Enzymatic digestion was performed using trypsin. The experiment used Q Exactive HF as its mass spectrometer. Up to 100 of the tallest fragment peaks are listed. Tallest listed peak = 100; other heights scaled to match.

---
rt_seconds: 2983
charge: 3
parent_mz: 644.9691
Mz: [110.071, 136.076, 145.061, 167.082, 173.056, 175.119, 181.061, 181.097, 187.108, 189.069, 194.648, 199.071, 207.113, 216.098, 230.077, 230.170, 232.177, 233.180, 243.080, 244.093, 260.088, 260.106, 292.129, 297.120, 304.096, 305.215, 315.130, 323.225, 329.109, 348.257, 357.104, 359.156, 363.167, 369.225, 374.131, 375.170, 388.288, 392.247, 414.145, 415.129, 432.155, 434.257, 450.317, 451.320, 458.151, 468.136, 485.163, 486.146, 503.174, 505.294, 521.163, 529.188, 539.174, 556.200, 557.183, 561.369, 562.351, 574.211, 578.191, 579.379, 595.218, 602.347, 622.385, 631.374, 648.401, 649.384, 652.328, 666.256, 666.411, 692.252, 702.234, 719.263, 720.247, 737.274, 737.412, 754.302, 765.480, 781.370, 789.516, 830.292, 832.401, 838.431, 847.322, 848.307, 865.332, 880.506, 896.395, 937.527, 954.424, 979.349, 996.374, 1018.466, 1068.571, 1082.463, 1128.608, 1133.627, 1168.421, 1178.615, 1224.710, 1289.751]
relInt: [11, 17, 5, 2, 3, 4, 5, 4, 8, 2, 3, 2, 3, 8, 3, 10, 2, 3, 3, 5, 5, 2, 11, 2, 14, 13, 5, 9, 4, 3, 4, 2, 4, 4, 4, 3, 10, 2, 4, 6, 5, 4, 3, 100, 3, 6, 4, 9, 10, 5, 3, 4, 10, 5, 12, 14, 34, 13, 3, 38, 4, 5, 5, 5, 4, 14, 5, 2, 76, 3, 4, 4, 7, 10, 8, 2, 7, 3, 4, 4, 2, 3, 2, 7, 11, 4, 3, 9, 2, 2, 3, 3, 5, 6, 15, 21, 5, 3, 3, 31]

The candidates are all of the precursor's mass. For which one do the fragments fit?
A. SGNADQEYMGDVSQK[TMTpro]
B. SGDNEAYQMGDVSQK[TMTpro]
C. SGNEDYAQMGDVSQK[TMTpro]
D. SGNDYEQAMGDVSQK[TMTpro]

Final answer: B, SGDNEAYQMGDVSQK[TMTpro]. In terms of matched b and y ions, the counts are 11 for A, 16 for B, 13 for C and 12 for D.

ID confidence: almost certain
Fragment matches: 136.08 (Imm-Y); 145.06 (b(2)); 173.06 (GD internal); 187.11 (VS internal); 189.07 (MG internal); 216.10 (SQ internal); 230.08 (DN internal); 244.09 (NE internal); 260.09 (b(3)); 260.11 (QM internal); 292.13 (YQ internal); 297.12 (NEA-H2O internal); 304.10 (MGD internal); 305.22 (tag ion); 315.13 (NEA internal); 357.10 (b(4)-NH3); 359.16 (GDVS internal); 363.17 (AYQ internal); 374.13 (b(4)); 432.16 (QMGD internal); 451.32 (y(1)); 485.16 (b(5)-H2O); 486.15 (b(5)-NH3); 503.17 (b(5)); 556.20 (b(6)-H2O); 557.18 (b(6)-NH3); 561.37 (y(2)-H2O); 562.35 (y(2)-NH3); 574.21 (b(6)); 579.38 (y(2)); 648.40 (y(3)-H2O); 649.38 (y(3)-NH3); 666.41 (y(3)); 719.26 (b(7)-H2O); 720.25 (b(7)-NH3); 737.27 (b(7)); 765.48 (y(4)); 847.32 (b(8)-H2O); 848.31 (b(8)-NH3); 865.33 (b(8)); 880.51 (y(5)); 937.53 (y(6)); 979.35 (b(9)-NH3); 996.37 (b(9)); 1068.57 (y(7)); 1168.42 (b(11)); 1178.62 (y(8)-H2O)